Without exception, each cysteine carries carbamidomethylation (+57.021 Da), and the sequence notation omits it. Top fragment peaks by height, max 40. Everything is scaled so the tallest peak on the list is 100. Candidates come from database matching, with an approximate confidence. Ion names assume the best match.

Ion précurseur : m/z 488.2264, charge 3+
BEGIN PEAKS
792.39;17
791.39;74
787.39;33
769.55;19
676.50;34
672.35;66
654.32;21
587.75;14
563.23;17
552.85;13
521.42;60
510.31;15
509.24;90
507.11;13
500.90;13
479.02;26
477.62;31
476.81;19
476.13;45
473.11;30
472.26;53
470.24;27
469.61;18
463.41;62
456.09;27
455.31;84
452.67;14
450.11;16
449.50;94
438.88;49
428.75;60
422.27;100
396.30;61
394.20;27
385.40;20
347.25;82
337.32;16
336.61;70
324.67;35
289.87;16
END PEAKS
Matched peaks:
- 422.27: y4
- 509.24: y5 +S
- 672.35: y6 +Y
- 336.61: y6^2
- 787.39: y7 +D
- 394.20: y7^2
- 563.23: b5
- 791.39: b7 +LD
- 396.30: b7^2
- 477.62: b8^2 +Y
- 521.42: b9^2 +S
- 654.32: y6-H2O
- 385.40: y7-H2O^2
- 289.87: b6-H3PO4^2
- 428.75: b8-H3PO4^2
- 472.26: b9-H3PO4^2
- 500.90: b10-H3PO4^2
- 347.25: b7-H3PO4^2 or y3-H2O
- 455.31: prec-H3PO4^3
- 510.31: y5 iso1
- 792.39: b7 iso1
Call: KIS[Phospho]GPLDYSGSMK - 99%
Theoretical neutral mass: 1461.6575 Da
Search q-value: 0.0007
Protein match: (thale cress) hypothetical protein (AXX17_At1g73560, A0A178WI32)
Residues: 161-173
Neutral mass: 1461.657 Da
Residues whose order the peaks leave open: K1-P5, G10-K13

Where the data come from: Species sampled: Arabidopsis thaliana. Proteolysis was carried out with trypsin. MS/MS acquired on LTQ Orbitrap. Expect fragment mass errors of up to 0.5 m/z.